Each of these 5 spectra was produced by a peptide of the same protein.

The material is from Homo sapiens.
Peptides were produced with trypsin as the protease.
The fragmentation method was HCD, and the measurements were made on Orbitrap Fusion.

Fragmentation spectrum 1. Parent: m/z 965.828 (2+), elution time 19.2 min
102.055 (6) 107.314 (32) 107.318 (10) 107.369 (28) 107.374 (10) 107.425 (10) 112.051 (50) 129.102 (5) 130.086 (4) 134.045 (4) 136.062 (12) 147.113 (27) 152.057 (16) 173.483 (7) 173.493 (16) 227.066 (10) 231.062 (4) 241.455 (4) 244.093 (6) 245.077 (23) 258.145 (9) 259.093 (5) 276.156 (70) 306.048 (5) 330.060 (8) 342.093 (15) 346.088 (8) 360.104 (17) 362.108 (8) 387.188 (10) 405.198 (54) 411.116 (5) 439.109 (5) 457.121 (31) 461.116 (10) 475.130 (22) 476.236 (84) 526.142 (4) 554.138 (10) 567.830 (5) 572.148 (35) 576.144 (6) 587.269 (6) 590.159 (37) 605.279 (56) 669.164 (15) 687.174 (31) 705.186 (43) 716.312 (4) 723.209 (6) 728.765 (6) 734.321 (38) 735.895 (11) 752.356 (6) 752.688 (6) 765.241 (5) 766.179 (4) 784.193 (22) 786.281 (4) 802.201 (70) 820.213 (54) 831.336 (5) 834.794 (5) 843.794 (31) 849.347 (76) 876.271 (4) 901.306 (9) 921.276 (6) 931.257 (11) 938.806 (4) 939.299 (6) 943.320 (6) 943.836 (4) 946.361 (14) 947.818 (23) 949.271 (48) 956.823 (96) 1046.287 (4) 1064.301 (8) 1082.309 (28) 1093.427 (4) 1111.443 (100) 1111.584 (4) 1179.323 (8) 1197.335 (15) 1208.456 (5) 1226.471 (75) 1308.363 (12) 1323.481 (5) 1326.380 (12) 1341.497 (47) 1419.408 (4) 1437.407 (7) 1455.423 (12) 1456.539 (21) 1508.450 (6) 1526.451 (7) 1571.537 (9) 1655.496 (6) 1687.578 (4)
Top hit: EDDDDDDFDDEEAEEK - very strong, 99%
Peak assignments:
y9: 1111.443
prec-H2O++: 956.823
y4: 476.236
y7: 849.347
y10: 1226.471
b7-H2O: 802.201
y2: 276.156
y5: 605.279
y3: 405.198
b7: 820.213
b8-H2O: 949.271
y11: 1341.497
b6: 705.186
y6: 734.321
b5: 590.159
b5-H2O: 572.148
y14++: 843.794
b4-H2O: 457.121
b6-H2O: 687.174
b9: 1082.309
y1: 147.113
b2: 245.077
b4: 475.130
b3: 360.104
b10: 1197.335
b3-H2O: 342.093
y8-H2O: 946.361
b11-H2O: 1308.363
b12: 1455.423
b11: 1326.380
y3-H2O: 387.188
internal DDDD: 461.116
b2-H2O: 227.066
y15++: 901.306
y2-H2O: 258.145
internal DDD: 346.088
b9-H2O: 1064.301
b10-H2O: 1179.323
b12-H2O: 1437.407
b13: 1526.451
b13-H2O: 1508.450
b14: 1655.496
a1: 102.055
y12++: 728.765
y5-H2O: 587.269
y10-H2O: 1208.456
y11-H2O: 1323.481
y14-H2O++: 834.794
y1-H2O: 129.102
internal EE: 259.093
y7-H2O: 831.336
y13++: 786.281
y1-NH3: 130.086
y9-H2O: 1093.427
internal DD: 231.062
y6-H2O: 716.312

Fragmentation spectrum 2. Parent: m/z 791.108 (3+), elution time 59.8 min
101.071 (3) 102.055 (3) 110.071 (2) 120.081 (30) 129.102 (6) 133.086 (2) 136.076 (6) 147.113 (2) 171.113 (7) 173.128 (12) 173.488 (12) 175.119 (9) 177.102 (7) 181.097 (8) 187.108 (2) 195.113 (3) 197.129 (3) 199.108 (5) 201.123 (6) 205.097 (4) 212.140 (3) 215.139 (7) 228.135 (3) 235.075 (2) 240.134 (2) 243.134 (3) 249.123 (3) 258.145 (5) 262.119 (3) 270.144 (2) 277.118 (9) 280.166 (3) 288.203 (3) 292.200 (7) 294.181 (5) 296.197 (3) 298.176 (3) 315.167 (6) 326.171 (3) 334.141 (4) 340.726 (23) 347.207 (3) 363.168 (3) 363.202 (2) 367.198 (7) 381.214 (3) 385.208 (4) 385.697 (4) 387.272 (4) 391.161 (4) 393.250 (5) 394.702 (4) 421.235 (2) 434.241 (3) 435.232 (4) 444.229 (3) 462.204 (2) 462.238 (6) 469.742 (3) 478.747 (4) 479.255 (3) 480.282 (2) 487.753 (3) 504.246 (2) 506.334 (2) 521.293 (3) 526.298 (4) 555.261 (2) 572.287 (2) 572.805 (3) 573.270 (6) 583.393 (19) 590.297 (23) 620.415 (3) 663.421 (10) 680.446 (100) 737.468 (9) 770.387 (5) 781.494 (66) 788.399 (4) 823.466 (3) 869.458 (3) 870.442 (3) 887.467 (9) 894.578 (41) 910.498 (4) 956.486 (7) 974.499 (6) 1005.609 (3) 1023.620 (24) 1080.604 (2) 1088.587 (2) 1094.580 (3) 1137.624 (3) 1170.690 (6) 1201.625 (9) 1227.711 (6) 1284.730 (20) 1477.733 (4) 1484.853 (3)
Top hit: KM[Oxidation]SVQPTVSLGGFEITPPVVLR - very strong, 99%
Peak assignments:
y6: 680.446
y7: 781.494
y8: 894.578
imm F: 120.081
y9: 1023.620
b5: 590.297
y6++: 340.726
y12: 1284.730
y5: 583.393
internal TV-CO: 173.128
y6-NH3: 663.421
internal FE: 277.118
y1: 175.119
b12: 1201.625
b8: 887.467
internal PT-H2O: 181.097
internal IT: 215.139
internal LG: 171.113
internal GF-CO: 177.102
y5++: 292.200
b9-H2O: 956.486
b9: 974.499
y11: 1227.711
internal SVQ: 315.167
b5-NH3: 573.270
y10: 1170.690
b4: 462.238
internal TV: 201.123
b7-H2O: 770.387
internal SLG: 258.145
internal PPV: 294.181
internal PPVV: 393.250
internal PT: 199.108
y3: 387.272
b7: 788.399
b8-H2O++: 435.232
b7-H2O++: 385.697
b9-H2O++: 478.747
internal GF: 205.097
internal GGFE: 391.161
internal M[Oxidation]SV: 334.141
internal PTVS: 385.208
b14: 1477.733
b5-CH4SO: 526.298
b7++: 394.702
b9-CH4SO: 910.498
b8-H2O: 869.458
y2: 288.203
internal PV: 197.129
internal PTV-H2O: 280.166
internal PP: 195.113
internal PTV: 298.176
internal GGF: 262.119
internal FE-CO: 249.123
a4: 434.241
b8-NH3: 870.442
y14: 1484.853
b8-CH4SO: 823.466
internal VQ: 228.135
b2-CH4SO: 212.140
b12-CH4SO: 1137.624
b9++: 487.753
imm Q: 101.071
imm E: 102.055
internal PVV: 296.197
y9-H2O: 1005.609
b3: 363.168
b11++: 572.805
internal EI: 243.134
internal SLG-H2O: 240.134
b5-H2O: 572.287
internal PPVVL: 506.334
b11-CH4SO: 1080.604
internal SV: 187.108
internal M[Oxidation]SVQ: 462.204
internal M[Oxidation]S: 235.075

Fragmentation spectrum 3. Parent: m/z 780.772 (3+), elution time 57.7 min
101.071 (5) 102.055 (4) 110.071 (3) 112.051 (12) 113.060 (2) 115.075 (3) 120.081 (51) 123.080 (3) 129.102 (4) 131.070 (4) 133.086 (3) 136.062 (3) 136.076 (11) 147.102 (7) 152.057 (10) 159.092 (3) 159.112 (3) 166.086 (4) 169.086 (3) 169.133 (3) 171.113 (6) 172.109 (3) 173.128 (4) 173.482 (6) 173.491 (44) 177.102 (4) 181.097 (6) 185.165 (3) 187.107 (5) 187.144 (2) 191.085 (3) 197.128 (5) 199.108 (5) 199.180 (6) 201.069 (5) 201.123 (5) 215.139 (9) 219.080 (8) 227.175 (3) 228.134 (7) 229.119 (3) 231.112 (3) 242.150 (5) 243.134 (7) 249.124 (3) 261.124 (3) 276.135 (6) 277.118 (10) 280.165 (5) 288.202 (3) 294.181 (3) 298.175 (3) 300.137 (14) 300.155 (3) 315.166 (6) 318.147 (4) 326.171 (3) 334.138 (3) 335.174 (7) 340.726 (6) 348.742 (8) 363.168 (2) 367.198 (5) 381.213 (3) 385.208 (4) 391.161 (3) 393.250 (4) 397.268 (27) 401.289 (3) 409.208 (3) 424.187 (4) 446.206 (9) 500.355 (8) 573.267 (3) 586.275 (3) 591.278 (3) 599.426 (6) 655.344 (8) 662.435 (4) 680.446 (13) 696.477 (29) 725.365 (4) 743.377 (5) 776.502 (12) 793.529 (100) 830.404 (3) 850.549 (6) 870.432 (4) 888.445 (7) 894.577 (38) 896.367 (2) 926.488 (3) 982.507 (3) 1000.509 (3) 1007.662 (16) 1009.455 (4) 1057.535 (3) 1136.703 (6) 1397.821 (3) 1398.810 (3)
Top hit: MSVQPTVSLGGFEITPPVVLRL - very strong, 99%
Peak assignments:
y7: 793.529
imm F: 120.081
y8: 894.577
y6: 696.477
y7++: 397.268
y9: 1007.662
b3-H2O: 300.137
y7-NH3: 776.502
internal FE: 277.118
b4: 446.206
internal IT: 215.139
b2: 219.080
y6++: 348.742
y4: 500.355
internal VQ: 228.134
internal EI: 243.134
internal LG: 171.113
y10: 1136.703
internal SVQ: 315.166
internal PT-H2O: 181.097
y5: 599.426
imm Q: 101.071
internal PT: 199.108
b2-H2O: 201.069
internal PV: 197.128
b7: 743.377
internal TV: 201.123
internal SV: 187.107
internal PTV-H2O: 280.165
imm E: 102.055
internal PPVV: 393.250
internal PTVS: 385.208
b7-H2O: 725.365
internal TV-CO: 173.128
internal PPVVLR: 662.435
b3: 318.147
b11: 1057.535
internal PV-CO: 169.133
internal SV-CO: 159.112
internal GGFE: 391.161
a2: 191.085
internal PPV: 294.181
y2: 288.202
internal PTV: 298.175
b10: 1000.509
y3: 401.289
y13: 1397.821
internal GFE: 334.138
b10-H2O: 982.507
b8: 830.404
internal FE-CO: 249.124
internal IT-CO: 187.144

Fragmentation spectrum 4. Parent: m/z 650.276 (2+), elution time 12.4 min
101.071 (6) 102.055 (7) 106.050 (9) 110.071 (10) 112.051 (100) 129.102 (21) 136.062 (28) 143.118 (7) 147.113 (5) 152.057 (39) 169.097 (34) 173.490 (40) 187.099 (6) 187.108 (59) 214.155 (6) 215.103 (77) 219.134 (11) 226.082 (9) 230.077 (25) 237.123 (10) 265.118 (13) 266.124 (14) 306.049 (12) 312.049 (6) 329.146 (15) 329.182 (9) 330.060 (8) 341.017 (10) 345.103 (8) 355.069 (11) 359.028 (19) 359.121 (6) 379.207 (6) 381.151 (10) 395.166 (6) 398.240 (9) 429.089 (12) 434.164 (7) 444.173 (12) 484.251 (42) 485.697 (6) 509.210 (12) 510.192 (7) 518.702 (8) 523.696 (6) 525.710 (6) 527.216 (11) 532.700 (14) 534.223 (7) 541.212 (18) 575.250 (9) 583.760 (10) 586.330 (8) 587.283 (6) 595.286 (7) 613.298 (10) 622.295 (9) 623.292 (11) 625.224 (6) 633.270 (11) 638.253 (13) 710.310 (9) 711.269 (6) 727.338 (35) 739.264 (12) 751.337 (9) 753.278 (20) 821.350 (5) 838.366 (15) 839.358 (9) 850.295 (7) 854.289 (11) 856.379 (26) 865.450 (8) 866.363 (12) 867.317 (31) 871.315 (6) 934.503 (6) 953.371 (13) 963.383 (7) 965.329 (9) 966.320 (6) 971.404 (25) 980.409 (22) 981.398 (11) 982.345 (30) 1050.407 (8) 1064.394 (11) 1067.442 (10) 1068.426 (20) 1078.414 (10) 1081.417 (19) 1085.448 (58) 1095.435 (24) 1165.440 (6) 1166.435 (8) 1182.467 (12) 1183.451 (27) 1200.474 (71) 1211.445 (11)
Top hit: VDNDENEHQLS - very strong, 99%
Peak assignments:
b2: 215.103
y10: 1200.474
a2: 187.108
y9: 1085.448
y4: 484.251
y6: 727.338
y10-NH3: 1183.451
y7: 856.379
internal DN: 230.077
y8: 971.404
y9-NH3: 1068.426
b9: 1081.417
b9++: 541.212
y7-H2O: 838.366
b3: 329.146
internal HQ: 266.124
b9-NH3++: 532.700
internal NEHQ: 509.210
b4: 444.173
y10-H2O: 1182.467
y2: 219.134
b9-NH3: 1064.394
internal NEH: 381.151
imm H: 110.071
y5: 613.298
y9-H2O: 1067.442
y6-NH3: 710.310
y3-H2O: 329.182
y1: 106.050
y7-NH3: 839.358
internal DND: 345.103
imm E: 102.055
y9-H2O++: 534.223
y5-H2O: 595.286
internal ENEH: 510.192
internal NDE: 359.121
internal HQL: 379.207
imm Q: 101.071
internal EHQ: 395.166

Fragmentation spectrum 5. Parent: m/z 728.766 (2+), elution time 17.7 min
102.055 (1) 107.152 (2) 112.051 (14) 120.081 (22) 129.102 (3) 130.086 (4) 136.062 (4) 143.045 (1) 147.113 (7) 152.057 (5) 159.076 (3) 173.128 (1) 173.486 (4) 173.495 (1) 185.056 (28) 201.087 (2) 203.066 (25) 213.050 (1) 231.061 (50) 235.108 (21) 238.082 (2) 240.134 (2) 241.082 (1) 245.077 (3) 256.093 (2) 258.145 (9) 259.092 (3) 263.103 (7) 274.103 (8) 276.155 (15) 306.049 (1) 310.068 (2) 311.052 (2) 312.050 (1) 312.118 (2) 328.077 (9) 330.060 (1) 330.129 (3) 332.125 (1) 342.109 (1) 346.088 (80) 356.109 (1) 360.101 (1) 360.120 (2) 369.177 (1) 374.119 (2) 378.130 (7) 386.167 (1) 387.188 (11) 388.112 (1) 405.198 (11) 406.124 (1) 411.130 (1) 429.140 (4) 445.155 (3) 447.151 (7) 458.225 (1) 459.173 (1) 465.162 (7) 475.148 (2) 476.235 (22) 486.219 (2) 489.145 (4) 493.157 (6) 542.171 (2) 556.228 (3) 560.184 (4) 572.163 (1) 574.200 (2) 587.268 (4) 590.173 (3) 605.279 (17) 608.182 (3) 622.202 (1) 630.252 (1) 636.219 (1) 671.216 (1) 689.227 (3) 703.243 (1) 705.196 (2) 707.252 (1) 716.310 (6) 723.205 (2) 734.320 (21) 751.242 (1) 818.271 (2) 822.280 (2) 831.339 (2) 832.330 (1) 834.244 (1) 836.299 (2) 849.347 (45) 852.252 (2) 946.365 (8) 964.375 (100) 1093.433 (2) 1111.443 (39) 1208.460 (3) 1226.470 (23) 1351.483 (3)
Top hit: DDDFDDEEAEEK - very strong, 99%
Peak assignments:
y8: 964.375
b3: 346.088
b2: 231.061
y7: 849.347
y9: 1111.443
a2: 203.066
y10: 1226.470
y4: 476.235
imm F: 120.081
y6: 734.320
internal DF-CO: 235.108
y5: 605.279
y2: 276.155
y3: 405.198
y3-H2O: 387.188
b3-H2O: 328.077
y2-H2O: 258.145
y8-H2O: 946.365
internal DDF: 378.130
internal DF: 263.103
a4: 465.162
y1: 147.113
b4: 493.157
y6-H2O: 716.310
y5-H2O: 587.268
internal DDEE: 489.145
y1-NH3: 130.086
b5: 608.182
y1-H2O: 129.102
internal EEA: 330.129
b5-H2O: 590.173
internal DE: 245.077
y9++: 556.228
y10-H2O: 1208.460
internal DEEA: 445.155
internal EE: 259.092
internal DEE: 374.119
b4-H2O: 475.148
y7-H2O: 831.339
y9-H2O: 1093.433
b6: 723.205
internal EEA-H2O: 312.118
b6-H2O: 705.196
internal EA: 201.087
b7: 852.252
b7-H2O: 834.244
internal EE-H2O: 241.082
internal EEAE: 459.173
imm E: 102.055
y4-H2O: 458.225
b2-H2O: 213.050
internal DDE: 360.101
internal DEE-H2O: 356.109

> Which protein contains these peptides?
Nucleophosmin (NPM1, P06748).

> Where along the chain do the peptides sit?
VDNDENEHQLS (33-43), KMSVQPTVSLGGFEITPPVVLR (80-101), MSVQPTVSLGGFEITPPVVLRL (81-102), EDDDDDDFDDEEAEEK (174-189), DDDFDDEEAEEK (178-189).

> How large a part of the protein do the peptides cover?
Out of 294 residues, 50; that is 17%.